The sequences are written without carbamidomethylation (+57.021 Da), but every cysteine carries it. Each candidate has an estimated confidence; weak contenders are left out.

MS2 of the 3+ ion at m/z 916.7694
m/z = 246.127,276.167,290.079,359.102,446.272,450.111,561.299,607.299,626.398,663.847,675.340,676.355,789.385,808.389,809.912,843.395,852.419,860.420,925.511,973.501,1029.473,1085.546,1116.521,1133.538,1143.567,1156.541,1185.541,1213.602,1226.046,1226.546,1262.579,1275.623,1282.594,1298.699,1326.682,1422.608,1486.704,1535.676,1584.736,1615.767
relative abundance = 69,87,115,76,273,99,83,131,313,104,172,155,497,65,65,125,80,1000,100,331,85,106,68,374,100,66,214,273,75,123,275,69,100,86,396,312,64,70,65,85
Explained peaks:
y2	276.167
y4	446.272
y5	561.299
y6	675.340
y7	789.385
y8	860.420
y9	973.501
y10	1133.538
y11	1262.579
y12	1422.608
y13	1535.676
y21²⁺	1226.046
y22²⁺	1282.594
b6	626.398
b9	925.511
b10	1085.546
b11	1213.602
b11²⁺	607.299
b12	1326.682
b12²⁺	663.847
b13	1486.704
b14	1615.767
b14²⁺	808.389
y8-NH3	843.395
y10-NH3	1116.521
internal CE	290.079
internal CEC	450.111
y21²⁺ M+1	1226.546
Candidates:
- LALTARPSDCQLCECIANNDGLTR (99%)
Chemical formula: C110H186N36O40S3
Monoisotopic mass: 2747.2789 Da
Error: +2.7 ppm
Matched intensity: 84%
Neutral mass: 2747.286 Da
Order not shown by the fragments: L1-A2, T4-R6, P7-D9, G21-L22, T23-R24

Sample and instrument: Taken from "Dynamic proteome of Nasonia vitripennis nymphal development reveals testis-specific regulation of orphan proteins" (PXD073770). Species of origin: Nasonia vitripennis. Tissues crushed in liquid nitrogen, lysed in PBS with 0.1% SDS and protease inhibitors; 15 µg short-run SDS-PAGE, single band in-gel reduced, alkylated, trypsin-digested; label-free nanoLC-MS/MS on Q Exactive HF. The enzyme used for digestion was trypsin. Measurements were performed with Q Exactive HF as the instrument.